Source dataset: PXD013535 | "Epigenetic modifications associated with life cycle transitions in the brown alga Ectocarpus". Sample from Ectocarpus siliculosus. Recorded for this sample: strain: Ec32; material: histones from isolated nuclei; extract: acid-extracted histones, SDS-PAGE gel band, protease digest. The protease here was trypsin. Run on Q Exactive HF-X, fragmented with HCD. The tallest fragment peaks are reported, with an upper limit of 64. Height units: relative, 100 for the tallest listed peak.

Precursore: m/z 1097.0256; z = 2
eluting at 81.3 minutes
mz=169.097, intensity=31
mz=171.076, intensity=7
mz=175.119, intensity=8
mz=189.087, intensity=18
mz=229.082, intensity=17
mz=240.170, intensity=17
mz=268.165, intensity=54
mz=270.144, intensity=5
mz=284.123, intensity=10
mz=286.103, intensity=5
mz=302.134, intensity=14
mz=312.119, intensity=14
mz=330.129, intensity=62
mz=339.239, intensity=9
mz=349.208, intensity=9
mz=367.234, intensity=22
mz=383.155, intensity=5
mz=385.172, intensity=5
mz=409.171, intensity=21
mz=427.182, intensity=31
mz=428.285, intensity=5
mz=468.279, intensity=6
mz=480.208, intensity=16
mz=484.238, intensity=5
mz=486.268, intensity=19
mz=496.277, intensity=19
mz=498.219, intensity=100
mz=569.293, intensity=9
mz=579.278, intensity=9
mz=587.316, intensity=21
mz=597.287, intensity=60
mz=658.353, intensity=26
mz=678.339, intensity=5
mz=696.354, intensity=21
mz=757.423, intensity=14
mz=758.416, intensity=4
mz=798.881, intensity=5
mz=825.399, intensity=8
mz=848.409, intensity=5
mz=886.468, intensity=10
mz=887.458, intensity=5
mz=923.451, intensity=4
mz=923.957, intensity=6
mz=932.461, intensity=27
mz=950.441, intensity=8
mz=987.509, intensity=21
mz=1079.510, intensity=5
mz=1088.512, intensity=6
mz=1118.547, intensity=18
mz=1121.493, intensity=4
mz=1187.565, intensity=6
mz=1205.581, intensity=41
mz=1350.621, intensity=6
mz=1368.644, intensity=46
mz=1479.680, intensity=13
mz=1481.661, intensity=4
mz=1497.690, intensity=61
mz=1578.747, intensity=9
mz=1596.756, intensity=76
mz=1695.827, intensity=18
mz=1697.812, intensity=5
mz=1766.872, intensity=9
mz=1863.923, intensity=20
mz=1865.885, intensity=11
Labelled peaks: 349.208 y3, 486.268 y4, 587.316 y5, 658.353 y6, 757.423 y7, 886.468 y8, 987.509 y9, 1118.547 y10, 1205.581 y11, 1368.644 y12, 1497.690 y13, 1596.756 y14, 798.881 y14^2+, 1695.827 y15, 848.409 y15^2+, 1766.872 y16, 1863.923 y17, 932.461 y17^2+, 229.082 b2, 330.129 b3, 427.182 b4, 498.219 b5, 597.287 b6, 696.354 b7, 825.399 b8, 1187.565 y11-18, 1479.680 y13-18, 1578.747 y14-18, 923.451 y17-18^2+, 312.119 b3-18, 409.171 b4-18, 480.208 b5-18, 579.278 b6-18, 678.339 b7-18, 302.134 a3, 569.293 a6, 1088.512 prec-17^2+, 169.097 int(PA), 268.165 int(PAV), 270.144 int(TPA), 367.234 int(PAVV), 385.172 int(DTPA), 496.277 int(PAVVE), 923.957 y17-18^2+ iso1
Candidate peptides: {"[Acetyl]-ADTPAVVEYSMTEVATHTTK": "99%"}
Mods: acetylation on the N-terminus
Formula: C94H149N23O35S
Precursor mass error: +2.7 ppm
Explained intensity: 87%
Cleavages seen: 16 of 19
Protein: Microsomal cytochrome b5 (Esi_0018_0207, D7FNS4)
Location: 2-21
Species: Ectocarpus siliculosus
Neutral mass: 2192.037 Da
Residues whose order the peaks leave open: A1-D2, T18-K20